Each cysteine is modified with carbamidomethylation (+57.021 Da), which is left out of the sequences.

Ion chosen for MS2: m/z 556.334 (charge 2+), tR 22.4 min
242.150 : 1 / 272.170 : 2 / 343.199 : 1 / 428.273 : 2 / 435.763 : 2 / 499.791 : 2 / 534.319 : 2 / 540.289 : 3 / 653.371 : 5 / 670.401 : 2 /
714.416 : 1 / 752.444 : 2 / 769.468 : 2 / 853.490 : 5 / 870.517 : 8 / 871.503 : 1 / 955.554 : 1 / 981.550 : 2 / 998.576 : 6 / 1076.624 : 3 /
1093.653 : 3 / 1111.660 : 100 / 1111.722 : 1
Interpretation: LQTVLERPR (confidence 99%)
Elemental formula: C48H86N16O14; Calculated mass: 1110.6509 Da; Source protein: Homoserine dehydrogenase (CCNA_01447, A0A0H3C7Y3); Location: 414-422; Order taken from the database: L5-E6, P8-R9
Identified fragments:
242.150	b2
272.170	y2
343.199	b3
428.273	y3
435.763	y7^2
499.791	y8^2
540.289	y4-NH3
653.371	y5-NH3
670.401	y5
752.444	y6-NH3
769.468	y6
853.490	y7-NH3
870.517	y7
981.550	y8-NH3
998.576	y8
1111.660	prec

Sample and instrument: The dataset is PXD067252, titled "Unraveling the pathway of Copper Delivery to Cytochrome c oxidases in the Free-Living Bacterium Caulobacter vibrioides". The sample comes from Caulobacter vibrioides NA1000. Recorded for this sample: strain: NA1000; material: whole cells. Digestion protease: trypsin. Source instrument: timsTOF Pro.